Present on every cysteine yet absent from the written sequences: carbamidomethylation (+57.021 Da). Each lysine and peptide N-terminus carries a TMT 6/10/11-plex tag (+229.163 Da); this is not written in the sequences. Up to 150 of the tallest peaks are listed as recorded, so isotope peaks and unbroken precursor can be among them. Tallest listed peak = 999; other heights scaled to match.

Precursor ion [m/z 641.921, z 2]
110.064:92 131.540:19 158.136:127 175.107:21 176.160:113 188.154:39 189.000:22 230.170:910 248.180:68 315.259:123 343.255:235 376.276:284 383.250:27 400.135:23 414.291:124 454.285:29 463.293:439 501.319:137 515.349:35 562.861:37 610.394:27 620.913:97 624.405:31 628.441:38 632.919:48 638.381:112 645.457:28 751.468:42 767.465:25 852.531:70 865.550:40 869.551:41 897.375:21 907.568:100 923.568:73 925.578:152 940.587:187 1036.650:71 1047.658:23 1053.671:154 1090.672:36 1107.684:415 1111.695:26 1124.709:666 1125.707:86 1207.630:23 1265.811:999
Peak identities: 230.170 whole tag, 315.259 a1+, 343.255 b1+, 376.276 y1+, 383.250 y4-NH3++, 414.291 b2+, 454.285 b6++, 501.319 b3+, 515.349 y2-NH3+, 628.441 y3-NH3+, 632.919 precursor-H2O++, 638.381 b4+, 645.457 y3+, 751.468 b5+, 852.531 y5-NH3+, 869.551 y5+, 907.568 b6+, 923.568 y6-NH3+, 940.587 y6+
Proposed peptide: LASHLRK
Certainty: 0.99
Lower-ranked matches: none found
Calculated mass: 1281.8287 Da; Share of listed intensity explained: 40%; From protein: Apolipoprotein E (APOE, P02649); Species: Homo sapiens; Observed mass: 1281.827 Da; Order not shown by the fragments: none

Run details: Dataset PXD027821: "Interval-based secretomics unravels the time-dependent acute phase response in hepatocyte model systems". The specimen is from Homo sapiens. The sample: material: secretome (cell culture supernatant). Enzyme used for proteolysis: trypsin. Instrument for these spectra: Q Exactive.